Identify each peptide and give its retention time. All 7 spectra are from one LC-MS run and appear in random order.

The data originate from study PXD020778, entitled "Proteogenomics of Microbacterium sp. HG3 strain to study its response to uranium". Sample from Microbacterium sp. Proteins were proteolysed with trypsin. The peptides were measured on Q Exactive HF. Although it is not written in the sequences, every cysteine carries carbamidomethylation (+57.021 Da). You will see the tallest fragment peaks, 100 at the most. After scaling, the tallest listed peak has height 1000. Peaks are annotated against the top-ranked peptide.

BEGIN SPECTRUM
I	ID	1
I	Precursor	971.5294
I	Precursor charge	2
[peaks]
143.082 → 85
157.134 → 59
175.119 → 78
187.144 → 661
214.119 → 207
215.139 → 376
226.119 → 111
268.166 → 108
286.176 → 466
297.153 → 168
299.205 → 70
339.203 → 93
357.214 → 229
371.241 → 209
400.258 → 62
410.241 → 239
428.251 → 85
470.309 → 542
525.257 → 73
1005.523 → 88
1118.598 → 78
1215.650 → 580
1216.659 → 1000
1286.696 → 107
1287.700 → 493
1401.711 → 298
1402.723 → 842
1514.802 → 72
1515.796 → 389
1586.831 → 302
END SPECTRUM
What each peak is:
* 175.12 = y1
* 371.24 = y3
* 470.31 = y4
* 1005.52 = y8
* 1118.60 = y9
* 1215.65 = y10
* 1286.70 = y11
* 1401.71 = y12
* 1514.80 = y13
* 215.14 = b2
* 286.18 = b3
* 357.21 = b4
* 428.25 = b5
* 268.17 = b3-H2O
* 339.20 = b4-H2O
* 410.24 = b5-H2O
* 187.14 = a2
* 400.26 = a5
* 143.08 = int AA
* 214.12 = int AAA
Proposed peptides:
- TIAAAIDAPLWAYDVPVR [0.99]
tR = 102.6 min

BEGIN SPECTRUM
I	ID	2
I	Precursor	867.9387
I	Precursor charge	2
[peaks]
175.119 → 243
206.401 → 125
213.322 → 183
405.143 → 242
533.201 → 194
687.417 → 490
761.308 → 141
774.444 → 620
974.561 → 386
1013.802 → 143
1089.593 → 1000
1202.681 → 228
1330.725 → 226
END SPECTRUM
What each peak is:
* 175.12 = y1
* 687.42 = y6
* 774.44 = y7
* 974.56 = y9
* 1089.59 = y10
* 1202.68 = y11
* 1330.73 = y12
* 405.14 = b3
* 533.20 = b4
* 761.31 = b6
Proposed peptides:
- M(ox)EQQIDSLSPVTSKR [0.99]
tR = 28.2 min

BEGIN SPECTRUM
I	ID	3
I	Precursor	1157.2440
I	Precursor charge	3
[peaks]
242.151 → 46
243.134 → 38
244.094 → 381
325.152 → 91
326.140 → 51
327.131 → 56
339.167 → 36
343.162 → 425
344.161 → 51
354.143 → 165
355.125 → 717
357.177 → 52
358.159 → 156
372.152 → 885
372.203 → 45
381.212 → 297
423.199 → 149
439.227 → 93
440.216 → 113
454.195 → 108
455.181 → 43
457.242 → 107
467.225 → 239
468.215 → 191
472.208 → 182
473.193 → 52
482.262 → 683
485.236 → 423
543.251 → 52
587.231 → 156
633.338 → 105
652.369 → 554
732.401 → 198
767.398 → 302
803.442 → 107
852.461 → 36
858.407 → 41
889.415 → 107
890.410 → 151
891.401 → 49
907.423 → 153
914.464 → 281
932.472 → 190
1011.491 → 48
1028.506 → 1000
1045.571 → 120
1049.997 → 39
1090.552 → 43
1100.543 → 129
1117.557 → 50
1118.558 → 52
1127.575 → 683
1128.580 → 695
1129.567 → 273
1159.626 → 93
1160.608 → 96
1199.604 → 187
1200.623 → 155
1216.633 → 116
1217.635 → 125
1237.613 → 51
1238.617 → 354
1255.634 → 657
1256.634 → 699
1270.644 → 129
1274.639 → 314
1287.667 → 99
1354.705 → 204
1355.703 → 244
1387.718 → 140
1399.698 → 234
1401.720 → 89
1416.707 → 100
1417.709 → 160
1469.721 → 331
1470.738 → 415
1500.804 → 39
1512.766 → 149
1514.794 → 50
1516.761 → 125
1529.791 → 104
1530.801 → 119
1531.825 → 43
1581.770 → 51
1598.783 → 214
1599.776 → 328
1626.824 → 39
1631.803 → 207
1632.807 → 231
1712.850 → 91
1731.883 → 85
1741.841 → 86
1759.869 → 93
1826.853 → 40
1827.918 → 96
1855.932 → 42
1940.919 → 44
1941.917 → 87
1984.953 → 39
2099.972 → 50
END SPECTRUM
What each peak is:
* 381.21 = y3
* 482.26 = y4
* 652.37 = y6
* 767.40 = y7
* 914.46 = y8
* 1028.51 = y9
* 1127.58 = y10
* 1255.63 = y11
* 1354.71 = y12
* 1469.72 = y13
* 1598.78 = y14
* 1826.85 = y16
* 1940.92 = y17
* 244.09 = b2
* 372.15 = b3
* 485.24 = b4
* 907.42 = b8
* 1117.56 = b10
* 1216.63 = b11
* 1287.67 = b12
* 1416.71 = b13
* 1529.79 = b14
* 1011.49 = y9-NH3
* 1237.61 = y11-H2O
* 1238.62 = y11-NH3
* 1581.77 = y14-NH3
* 1118.56 = y20-H2O^2+
* 354.14 = b3-H2O
* 355.13 = b3-NH3
* 467.23 = b4-H2O
* 468.22 = b4-NH3
* 889.42 = b8-H2O
* 890.41 = b8-NH3
* 1100.54 = b10-NH3
* 1199.60 = b11-NH3
* 1270.64 = b12-NH3
* 1399.70 = b13-NH3
* 1512.77 = b14-NH3
* 1626.82 = b15-NH3
* 1741.84 = b16-NH3
* 1050.00 = b19-NH3^2+
* 344.16 = a3
* 457.24 = a4
* 242.15 = int QL
* 243.13 = int EI
* 343.16 = int IND
* 357.18 = int DQL
* 358.16 = int DLE
* 423.20 = int PSTH
* 633.34 = int PSTHPI
* 1128.58 = y10 iso1
* 1217.64 = b11 iso1
* 1256.63 = y11 iso1
* 1355.70 = y12 iso1
* 1417.71 = b13 iso1
* 1530.80 = b14 iso1
* 1599.78 = y14 iso1
* 1941.92 = y17 iso1
Proposed peptides:
- QDQLPSTHPIVAEINDLEDVQVNFDGITYAK [0.99]
tR = 105.4 min

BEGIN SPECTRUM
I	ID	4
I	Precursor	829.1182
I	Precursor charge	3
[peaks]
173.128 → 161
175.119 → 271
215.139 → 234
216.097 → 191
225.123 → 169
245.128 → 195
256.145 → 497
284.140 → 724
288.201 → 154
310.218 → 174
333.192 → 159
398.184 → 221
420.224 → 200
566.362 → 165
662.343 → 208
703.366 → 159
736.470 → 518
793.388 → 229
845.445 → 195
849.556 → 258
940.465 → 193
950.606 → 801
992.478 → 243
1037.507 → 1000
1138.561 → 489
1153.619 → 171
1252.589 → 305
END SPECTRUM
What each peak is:
* 333.19 = y2
* 420.22 = y3
* 662.34 = y5
* 793.39 = y6
* 940.47 = y7
* 1037.51 = y8
* 1138.56 = y9
* 1252.59 = y10
* 566.36 = b6
* 736.47 = b8
* 849.56 = b9
* 950.61 = b10
* 215.14 = int IT
* 216.10 = int NT
* 245.13 = int PF
* 256.15 = int PW-CO
* 284.14 = int PW
* 398.18 = int PWN
Proposed peptides:
- KPIGVAGLITPWNTPFMLESWK [0.99]
tR = 112.9 min

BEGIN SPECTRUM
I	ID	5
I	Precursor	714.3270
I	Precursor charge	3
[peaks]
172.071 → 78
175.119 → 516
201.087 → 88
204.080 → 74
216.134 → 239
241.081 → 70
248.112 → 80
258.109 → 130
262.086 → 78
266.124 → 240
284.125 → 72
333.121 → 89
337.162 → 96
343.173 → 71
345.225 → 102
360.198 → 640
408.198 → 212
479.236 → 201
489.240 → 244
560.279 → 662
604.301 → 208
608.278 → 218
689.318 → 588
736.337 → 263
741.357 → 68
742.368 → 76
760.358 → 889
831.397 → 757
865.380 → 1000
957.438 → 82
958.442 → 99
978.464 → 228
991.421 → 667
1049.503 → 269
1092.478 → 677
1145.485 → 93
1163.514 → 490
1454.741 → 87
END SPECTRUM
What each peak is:
* 175.12 = y1
* 360.20 = y3
* 489.24 = y4
* 560.28 = y5
* 689.32 = y6
* 760.36 = y7
* 831.40 = y8
* 991.42 = y9
* 1092.48 = y10
* 1163.51 = y11
* 266.12 = b3
* 337.16 = b4
* 408.20 = b5
* 479.24 = b6
* 608.28 = b7
* 736.34 = b8
* 865.38 = b9
* 978.46 = b10
* 1049.50 = b11
* 343.17 = y3-NH3
* 248.11 = b3-H2O
* 201.09 = int AE
* 258.11 = int EQ
* 262.09 = int TC
* 333.12 = int ATC
Proposed peptides:
- GAHAAAEQELATCAAEAEGQR [0.99]
tR = 39.5 min

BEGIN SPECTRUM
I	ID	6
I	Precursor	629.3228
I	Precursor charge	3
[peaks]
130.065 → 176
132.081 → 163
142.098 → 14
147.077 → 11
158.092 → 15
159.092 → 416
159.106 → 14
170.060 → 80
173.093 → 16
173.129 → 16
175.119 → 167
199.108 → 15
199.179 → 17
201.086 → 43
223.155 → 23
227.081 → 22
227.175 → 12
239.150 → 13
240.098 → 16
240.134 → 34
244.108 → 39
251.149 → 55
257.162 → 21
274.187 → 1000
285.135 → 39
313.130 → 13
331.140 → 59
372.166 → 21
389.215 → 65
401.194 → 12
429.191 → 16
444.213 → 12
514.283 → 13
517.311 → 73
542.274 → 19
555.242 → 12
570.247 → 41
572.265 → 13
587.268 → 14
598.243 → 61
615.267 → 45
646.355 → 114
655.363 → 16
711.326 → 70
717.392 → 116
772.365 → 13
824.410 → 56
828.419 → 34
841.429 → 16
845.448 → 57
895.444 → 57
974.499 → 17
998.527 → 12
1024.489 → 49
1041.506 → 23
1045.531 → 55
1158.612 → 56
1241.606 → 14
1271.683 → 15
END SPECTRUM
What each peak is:
* 175.12 = y1
* 274.19 = y2
* 389.22 = y3
* 517.31 = y4
* 646.36 = y5
* 717.39 = y6
* 845.45 = y7
* 974.50 = y8
* 1045.53 = y9
* 1158.61 = y10
* 1271.68 = y11
* 244.11 = b2
* 331.14 = b3
* 615.27 = b5
* 841.43 = b7
* 1041.51 = b9
* 158.09 = y1-NH3
* 257.16 = y2-NH3
* 828.42 = y7-NH3
* 313.13 = b3-H2O
* 587.27 = a5
* 173.09 = int AE-CO
* 199.18 = int LL-CO
* 201.09 = int AE
* 223.16 = int HL-CO
* 227.18 = int LL
* 251.15 = int HL
* 285.14 = int FH
* 372.17 = int SFH
* 429.19 = int GSFH
* 159.09 = Imm-W
Proposed peptides:
- WGSFHLLAEQAEKDVR [0.99]
tR = 61.4 min

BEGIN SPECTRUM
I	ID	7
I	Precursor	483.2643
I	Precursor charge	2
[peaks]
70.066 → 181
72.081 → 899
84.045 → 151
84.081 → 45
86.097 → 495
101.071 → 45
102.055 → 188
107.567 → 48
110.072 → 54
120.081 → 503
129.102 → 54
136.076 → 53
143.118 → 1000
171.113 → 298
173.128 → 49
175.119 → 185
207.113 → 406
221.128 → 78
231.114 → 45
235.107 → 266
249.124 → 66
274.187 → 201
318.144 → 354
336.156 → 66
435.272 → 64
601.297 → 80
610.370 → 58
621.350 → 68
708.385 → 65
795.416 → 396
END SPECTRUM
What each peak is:
* 175.12 = y1
* 435.27 = y3
* 621.35 = y4
* 708.39 = y5
* 795.42 = y6
* 171.11 = b2
* 143.12 = a2
* 72.08 = Imm-V
* 86.10 = Imm-L/I
* 120.08 = Imm-F
Proposed peptides:
- AVSSWFIR [0.99]
tR = 65.1 min